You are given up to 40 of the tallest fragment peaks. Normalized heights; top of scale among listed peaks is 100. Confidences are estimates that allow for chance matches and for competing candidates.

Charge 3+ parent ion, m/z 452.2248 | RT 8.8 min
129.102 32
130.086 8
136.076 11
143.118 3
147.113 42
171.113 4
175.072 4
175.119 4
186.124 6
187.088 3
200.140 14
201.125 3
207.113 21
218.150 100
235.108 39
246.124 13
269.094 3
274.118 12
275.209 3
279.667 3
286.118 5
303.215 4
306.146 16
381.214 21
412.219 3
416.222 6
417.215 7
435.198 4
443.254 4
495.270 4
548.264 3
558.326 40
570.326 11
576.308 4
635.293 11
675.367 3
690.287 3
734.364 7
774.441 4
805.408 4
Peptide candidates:
1. DSYGKDISADKR: highly likely
Mods: none; Formula: C56H91N17O22; Precursor error: +0.1 ppm; Intensity explained: 6%; Bond coverage: 4 of 11; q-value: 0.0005; Organism: Methanococcus maripaludis; Order taken from the database: D1-Y3, G4-I7, S8-D10
What each peak is:
* 136.076 = immonium Y
* 303.215 = y2
* 576.308 = y5
* 175.119 = y1
* 495.270 = y9²⁺
* 175.072 = a2

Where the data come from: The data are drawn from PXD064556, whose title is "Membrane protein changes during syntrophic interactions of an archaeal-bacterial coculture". Species listed for the study: Nitratidesulfovibrio vulgaris str. Hildenborough and Methanococcus maripaludis S2. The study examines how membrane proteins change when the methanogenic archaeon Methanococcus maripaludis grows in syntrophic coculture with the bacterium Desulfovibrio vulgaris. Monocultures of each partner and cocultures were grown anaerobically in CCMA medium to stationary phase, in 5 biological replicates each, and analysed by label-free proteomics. Recorded for this sample: treatment: monoculture; material: whole cells; medium: CCMA medium, anaerobic, 37 °C; time: stationary phase. The protein sample was treated with trypsin for digestion. MS/MS on Orbitrap Exploris 480, fragmentation by HCD.